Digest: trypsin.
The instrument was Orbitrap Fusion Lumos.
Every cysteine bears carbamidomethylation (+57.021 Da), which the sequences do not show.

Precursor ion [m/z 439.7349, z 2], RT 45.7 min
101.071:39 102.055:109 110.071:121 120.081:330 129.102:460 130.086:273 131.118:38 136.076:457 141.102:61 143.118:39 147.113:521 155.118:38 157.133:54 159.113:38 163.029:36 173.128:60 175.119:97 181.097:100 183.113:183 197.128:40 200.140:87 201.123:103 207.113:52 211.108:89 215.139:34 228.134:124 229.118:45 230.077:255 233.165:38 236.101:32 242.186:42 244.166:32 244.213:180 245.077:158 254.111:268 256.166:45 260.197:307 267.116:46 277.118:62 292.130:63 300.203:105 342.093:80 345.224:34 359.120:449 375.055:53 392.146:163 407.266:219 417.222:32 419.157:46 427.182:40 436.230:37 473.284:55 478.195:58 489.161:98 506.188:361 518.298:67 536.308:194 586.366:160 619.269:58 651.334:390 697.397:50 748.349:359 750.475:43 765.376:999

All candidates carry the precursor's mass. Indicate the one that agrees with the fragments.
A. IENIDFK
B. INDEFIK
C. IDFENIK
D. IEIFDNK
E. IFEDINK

Option B, INDEFIK. Match counts for b and y ions: 2 for A, 8 for B, 5 for C, 2 for D and 2 for E.

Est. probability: 99%
Fragment matches:
- immonium E, 102.06
- immonium F, 120.08
- y1-H2O+, 129.10
- y1-NH3+, 130.09
- y1+, 147.11
- a2+, 200.14
- b2-NH3+, 211.11
- b2+, 228.13
- int(ND), 230.08
- y2-H2O+, 242.19
- int(DE), 245.08
- y2+, 260.20
- int(EF), 277.12
- int(NDE), 359.12
- int(DEF), 392.15
- y3+, 407.27
- int(NDEF), 506.19
- y4-H2O+, 518.30
- y4+, 536.31
- b5+, 619.27
- y5+, 651.33
- y6-NH3+, 748.35
- y6+, 765.38